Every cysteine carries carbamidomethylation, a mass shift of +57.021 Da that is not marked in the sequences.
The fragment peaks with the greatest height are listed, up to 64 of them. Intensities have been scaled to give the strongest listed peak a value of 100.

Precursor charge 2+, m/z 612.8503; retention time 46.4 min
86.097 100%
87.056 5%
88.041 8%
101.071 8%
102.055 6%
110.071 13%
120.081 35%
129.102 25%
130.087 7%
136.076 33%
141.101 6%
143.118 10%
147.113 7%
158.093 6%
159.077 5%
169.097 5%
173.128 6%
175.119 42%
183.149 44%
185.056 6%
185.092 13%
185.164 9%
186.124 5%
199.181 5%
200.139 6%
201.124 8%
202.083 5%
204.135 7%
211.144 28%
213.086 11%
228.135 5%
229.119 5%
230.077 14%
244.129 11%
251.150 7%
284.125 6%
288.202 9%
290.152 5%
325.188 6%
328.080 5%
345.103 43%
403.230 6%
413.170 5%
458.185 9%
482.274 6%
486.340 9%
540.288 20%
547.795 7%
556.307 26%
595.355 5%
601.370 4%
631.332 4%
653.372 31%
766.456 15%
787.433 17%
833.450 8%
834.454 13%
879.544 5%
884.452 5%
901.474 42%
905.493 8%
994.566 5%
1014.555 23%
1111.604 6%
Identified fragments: 175.119 -> y1, 486.340 -> y4, 601.370 -> y5, 787.433 -> y7, 901.474 -> y8, 1014.555 -> y9, 1111.604 -> y10, 556.307 -> y10++, 211.144 -> b2, 158.093 -> y1-NH3, 884.452 -> y8-NH3, 547.795 -> y10-NH3++, 183.149 -> a2, 200.139 -> int. LN-CO, 228.135 -> int. LN, 325.188 -> int. PLN, 86.097 -> imm. L/I, 87.056 -> imm. N, 102.055 -> imm. E
Ranking:
1. IPLNGEDVLVR (secure)
Modifications: none | Elemental formula: C54H93N15O17 | Protein: Uncharacterized protein (PHATRDRAFT_47134, B7G2L2) | Location: 601-611 | Species: Phaeodactylum tricornutum

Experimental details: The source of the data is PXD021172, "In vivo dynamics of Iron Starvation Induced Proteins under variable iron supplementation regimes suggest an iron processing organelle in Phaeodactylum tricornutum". Derived from Phaeodactylum tricornutum. Protease for the digest: trypsin. The measurements were made on Q Exactive Plus.